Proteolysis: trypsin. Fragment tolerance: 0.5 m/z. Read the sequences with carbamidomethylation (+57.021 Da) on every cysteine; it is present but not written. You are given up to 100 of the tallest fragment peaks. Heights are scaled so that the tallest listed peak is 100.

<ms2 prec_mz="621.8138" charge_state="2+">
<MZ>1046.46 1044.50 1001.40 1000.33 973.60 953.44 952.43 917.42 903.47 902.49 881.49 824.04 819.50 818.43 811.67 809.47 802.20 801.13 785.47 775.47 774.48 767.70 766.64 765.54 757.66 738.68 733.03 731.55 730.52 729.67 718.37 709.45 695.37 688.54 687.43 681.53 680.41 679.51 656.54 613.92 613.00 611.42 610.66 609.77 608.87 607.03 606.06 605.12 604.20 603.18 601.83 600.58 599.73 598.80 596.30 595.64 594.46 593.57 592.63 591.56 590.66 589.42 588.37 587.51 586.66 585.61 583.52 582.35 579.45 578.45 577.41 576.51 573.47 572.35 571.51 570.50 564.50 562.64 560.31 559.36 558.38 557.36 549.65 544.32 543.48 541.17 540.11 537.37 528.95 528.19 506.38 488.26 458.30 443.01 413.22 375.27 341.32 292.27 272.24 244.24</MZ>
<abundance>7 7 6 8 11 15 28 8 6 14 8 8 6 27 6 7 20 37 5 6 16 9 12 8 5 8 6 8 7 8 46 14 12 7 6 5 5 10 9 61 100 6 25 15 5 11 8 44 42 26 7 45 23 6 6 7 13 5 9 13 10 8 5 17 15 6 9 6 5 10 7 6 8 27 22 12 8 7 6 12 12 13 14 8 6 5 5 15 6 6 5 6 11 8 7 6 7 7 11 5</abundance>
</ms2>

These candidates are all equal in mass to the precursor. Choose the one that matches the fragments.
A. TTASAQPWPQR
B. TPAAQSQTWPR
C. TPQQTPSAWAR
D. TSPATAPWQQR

B, peptide TPAAQSQTWPR. The matched b and y ions number 4 for A, 11 for B, 6 for C and 5 for D.

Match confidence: 99%
Annotated peaks:
  272.24 y2
  341.32 b4
  458.30 y3
  559.36 y4
  560.31 y4 isotope
  571.51 y10++
  613.00 parent-H2O++
  687.43 y5
  774.48 y6
  775.47 y6 isotope
  785.47 b8
  902.49 y7
  903.47 y7 isotope
  973.60 y8
  1044.50 y9